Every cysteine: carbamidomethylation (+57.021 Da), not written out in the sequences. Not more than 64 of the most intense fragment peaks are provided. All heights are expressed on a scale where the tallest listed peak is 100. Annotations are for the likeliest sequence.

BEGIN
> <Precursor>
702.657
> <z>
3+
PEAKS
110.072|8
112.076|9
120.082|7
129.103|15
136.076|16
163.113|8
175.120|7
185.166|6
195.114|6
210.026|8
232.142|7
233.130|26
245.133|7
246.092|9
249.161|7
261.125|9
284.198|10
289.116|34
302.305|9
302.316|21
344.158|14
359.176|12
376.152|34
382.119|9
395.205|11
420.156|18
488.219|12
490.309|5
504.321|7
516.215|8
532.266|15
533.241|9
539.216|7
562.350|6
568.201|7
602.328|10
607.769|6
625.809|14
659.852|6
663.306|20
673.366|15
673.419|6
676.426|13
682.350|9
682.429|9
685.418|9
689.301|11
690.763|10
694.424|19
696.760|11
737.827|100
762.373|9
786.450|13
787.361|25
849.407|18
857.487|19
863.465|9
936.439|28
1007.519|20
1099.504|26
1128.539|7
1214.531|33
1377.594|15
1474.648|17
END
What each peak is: y1+ +R = 175.120, y2+ +G = 232.142, y3+ +Y = 395.205, y4+ +H = 532.266, y5+ +M = 663.306, y6+ +V = 762.373, y7+ +S = 849.407, y8+ +S = 936.439, y9+ +Y = 1099.504, y10+ +D = 1214.531, y10++ = 607.769, y11+ +Y = 1377.594, y11++ = 689.301, y12+ +P = 1474.648, y12++ = 737.827, y13++ +V = 787.361, b3+ +SSN = 289.116, b4+ +M = 420.156, b5+ +L = 533.241, b5-NH3+ = 516.215, int(PY-CO) = 233.130, int(ML) = 245.133, int(NM) = 246.092, int(PY) = 261.125, int(NML) = 359.176, int(PYD) = 376.152, int(PYDY) = 539.216, Imm-H = 110.072, Imm-Y = 136.076
Peptide call: SSNMLVPYDYSSVMHYGR
Certainty: 99%
Not ruled out: none
Mods: none
Molecular formula: C92H136N24O29S2
Theoretical neutral mass: 2104.9346 Da
Bonds covered: 15 of 17
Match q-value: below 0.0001
Protein: Metalloendopeptidase (ASTL, A0AAA9SZV8)
Residues: 222-239
Organism: Bos taurus
Neutral mass: 2104.949 Da

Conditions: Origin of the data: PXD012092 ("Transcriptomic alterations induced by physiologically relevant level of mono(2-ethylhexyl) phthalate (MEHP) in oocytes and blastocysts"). Origin (species): Bos taurus. Protease for the digest: trypsin. The instrument used was Q Exactive.